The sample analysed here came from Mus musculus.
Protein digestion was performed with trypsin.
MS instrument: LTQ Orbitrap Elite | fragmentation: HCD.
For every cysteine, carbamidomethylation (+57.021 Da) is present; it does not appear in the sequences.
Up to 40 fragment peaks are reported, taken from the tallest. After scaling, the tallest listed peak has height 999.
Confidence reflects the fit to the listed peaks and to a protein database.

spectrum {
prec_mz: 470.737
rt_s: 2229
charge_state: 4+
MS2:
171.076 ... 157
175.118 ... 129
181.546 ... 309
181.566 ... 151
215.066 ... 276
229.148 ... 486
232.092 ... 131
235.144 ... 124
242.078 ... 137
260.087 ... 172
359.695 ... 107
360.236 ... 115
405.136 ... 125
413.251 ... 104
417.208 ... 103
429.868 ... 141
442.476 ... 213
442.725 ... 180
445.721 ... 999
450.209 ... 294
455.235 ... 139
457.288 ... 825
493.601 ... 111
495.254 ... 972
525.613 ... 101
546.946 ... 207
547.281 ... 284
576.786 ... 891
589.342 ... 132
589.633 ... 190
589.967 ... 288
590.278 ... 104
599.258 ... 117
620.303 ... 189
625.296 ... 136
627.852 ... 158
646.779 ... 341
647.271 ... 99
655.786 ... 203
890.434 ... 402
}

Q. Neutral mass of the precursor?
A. Result 1878.919 Da; calc: (m/z − 1.00728) × 4.

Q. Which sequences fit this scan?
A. (ac)-AGACGKPHM(ox)SPASLPGKR [99%]

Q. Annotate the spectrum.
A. 171.076 -> b2, 175.118 -> y1, 229.148 -> y4++, 360.236 -> y3, 413.251 -> y8++, 442.476 -> y17++++, 442.725 -> y17++++ iso1, 457.288 -> y4, 493.601 -> y14+++, 546.946 -> y15+++, 547.281 -> y15+++ iso1, 589.633 -> y17+++, 589.967 -> y17+++ iso1, 646.779 -> b13-H2O++, 647.271 -> b13-NH3++, 655.786 -> b13++